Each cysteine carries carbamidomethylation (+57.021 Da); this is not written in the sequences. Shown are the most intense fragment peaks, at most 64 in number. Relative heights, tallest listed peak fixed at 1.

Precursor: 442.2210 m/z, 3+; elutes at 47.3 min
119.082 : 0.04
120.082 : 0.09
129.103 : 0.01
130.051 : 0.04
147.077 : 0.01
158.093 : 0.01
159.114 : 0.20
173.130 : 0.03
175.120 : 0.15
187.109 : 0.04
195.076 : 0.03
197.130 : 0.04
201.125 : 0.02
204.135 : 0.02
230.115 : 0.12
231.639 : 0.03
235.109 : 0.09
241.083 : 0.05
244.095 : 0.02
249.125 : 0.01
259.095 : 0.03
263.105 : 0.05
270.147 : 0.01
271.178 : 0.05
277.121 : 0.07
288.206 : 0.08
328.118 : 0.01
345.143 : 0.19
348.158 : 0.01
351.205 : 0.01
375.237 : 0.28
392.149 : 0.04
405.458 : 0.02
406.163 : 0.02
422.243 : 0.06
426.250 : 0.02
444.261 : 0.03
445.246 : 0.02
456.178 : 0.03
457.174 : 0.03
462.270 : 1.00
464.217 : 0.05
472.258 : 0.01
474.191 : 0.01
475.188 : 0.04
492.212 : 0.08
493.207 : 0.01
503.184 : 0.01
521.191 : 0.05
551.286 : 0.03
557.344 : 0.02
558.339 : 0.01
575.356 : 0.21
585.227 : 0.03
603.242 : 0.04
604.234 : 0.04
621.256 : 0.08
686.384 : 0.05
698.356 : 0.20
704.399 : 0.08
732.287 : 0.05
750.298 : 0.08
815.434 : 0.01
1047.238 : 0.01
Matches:
1) TQDFEELSSIR | very strong
Molecular formula: C56H89N15O22; Mass error: +7.9 ppm; Explained intensity: 78%; Protein: Tribbles homolog 2 (TRIB2, Q92519); Protein positions: 21-31; Protein's organism: Homo sapiens; Measured neutral mass: 1323.641 Da; Order not fixed by the main ion series: T1-Q2
Annotated peaks: y1 = 175.120; y2 = 288.206; y3 = 375.237; y4 = 462.270; y4++ = 231.639; y5 = 575.356; y6 = 704.399; b2 = 230.115; b3 = 345.143; b4 = 492.212; b5 = 621.256; b6 = 750.298; y1-NH3 = 158.093; y2-NH3 = 271.178; y4-H2O = 444.261; y4-NH3 = 445.246; y5-H2O = 557.344; y6-H2O = 686.384; y7-H2O = 815.434; b3-NH3 = 328.118; b4-NH3 = 475.188; b5-H2O = 603.242; b5-NH3 = 604.234; b6-H2O = 732.287; a4 = 464.217; int. LS-CO = 173.130; int. LS = 201.125; int. DF-CO = 235.109; int. EE-H2O = 241.083; int. QD = 244.095; int. FE-CO = 249.125; int. EE = 259.095; int. DF = 263.105; int. FE = 277.121; int. DFE = 392.149; int. FEE = 406.163; int. DFEE = 521.191; imm. F = 120.082

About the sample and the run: Origin (species): Homo sapiens. The peptides come from proteins digested with trypsin. Note that fragmentation was by HCD.